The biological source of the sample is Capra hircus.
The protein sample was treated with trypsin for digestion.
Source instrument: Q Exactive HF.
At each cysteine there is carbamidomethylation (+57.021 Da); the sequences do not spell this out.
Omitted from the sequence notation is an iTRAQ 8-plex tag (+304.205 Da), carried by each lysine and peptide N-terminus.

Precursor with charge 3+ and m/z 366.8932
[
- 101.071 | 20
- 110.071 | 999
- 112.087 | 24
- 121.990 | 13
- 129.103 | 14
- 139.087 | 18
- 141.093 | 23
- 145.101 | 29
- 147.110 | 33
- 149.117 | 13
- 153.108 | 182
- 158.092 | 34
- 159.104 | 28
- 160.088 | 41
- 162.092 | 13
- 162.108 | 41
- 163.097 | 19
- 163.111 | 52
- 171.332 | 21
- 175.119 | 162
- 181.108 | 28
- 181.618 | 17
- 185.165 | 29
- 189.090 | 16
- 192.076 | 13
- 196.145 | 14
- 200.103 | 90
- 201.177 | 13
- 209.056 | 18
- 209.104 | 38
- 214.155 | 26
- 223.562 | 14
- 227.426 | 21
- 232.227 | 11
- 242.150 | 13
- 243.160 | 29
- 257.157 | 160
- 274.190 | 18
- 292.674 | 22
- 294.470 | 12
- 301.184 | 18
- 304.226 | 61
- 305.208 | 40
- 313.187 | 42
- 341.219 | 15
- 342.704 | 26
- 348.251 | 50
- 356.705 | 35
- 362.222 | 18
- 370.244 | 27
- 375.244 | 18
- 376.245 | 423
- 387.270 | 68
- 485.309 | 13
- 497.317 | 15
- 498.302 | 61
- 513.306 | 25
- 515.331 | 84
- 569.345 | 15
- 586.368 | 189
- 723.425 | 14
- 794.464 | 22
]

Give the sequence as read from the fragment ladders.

Since the precursor at m/z 366.8932 has charge 3+, its neutral mass is 1097.658 Da.

y fragments, read from the C-terminus, starting with one water and one proton (19.018):
y1 175.119: +156.101 = R
y2 274.190: +99.071 = V
y3 387.270: +113.080 = L/I
y4 515.331: +128.061 = Q
y5 586.368: +71.037 = A
y6 723.425: +137.057 = H
The last y ion falls 375.24 short of MH+, which corresponds to A with the terminal +304.21

b series | from N-terminus | start H+ (1.007):
b1 376.245: +375.238 = A with the terminal +304.21
b2 513.306: +137.061 = H

Spectrum assigned to AHAQLVR (calc. 1097.661 Da). Telling L from I takes more than these masses.

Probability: 0.99
Annotated peaks:
m/z 175.119: y1
m/z 274.190: y2
m/z 387.270: y3
m/z 515.331: y4
m/z 586.368: y5
m/z 723.425: y6
m/z 362.222: y6^2
m/z 376.245: b1
m/z 513.306: b2
m/z 257.157: b2^2
m/z 292.674: b3^2
m/z 356.705: b4^2
m/z 158.092: y1-NH3
m/z 370.244: y3-NH3
m/z 497.317: y4-H2O
m/z 498.302: y4-NH3
m/z 569.345: y5-NH3
m/z 348.251: a1
m/z 485.309: a2
m/z 181.108: int(HA-CO)
m/z 200.103: int(AQ)
m/z 209.104: int(HA)
m/z 214.155: int(QL-CO)
m/z 242.150: int(QL)
m/z 313.187: int(AQL)
m/z 341.219: int(QLV)
m/z 101.071: Imm-Q
m/z 110.071: Imm-H
m/z 112.087: Imm-R-NH3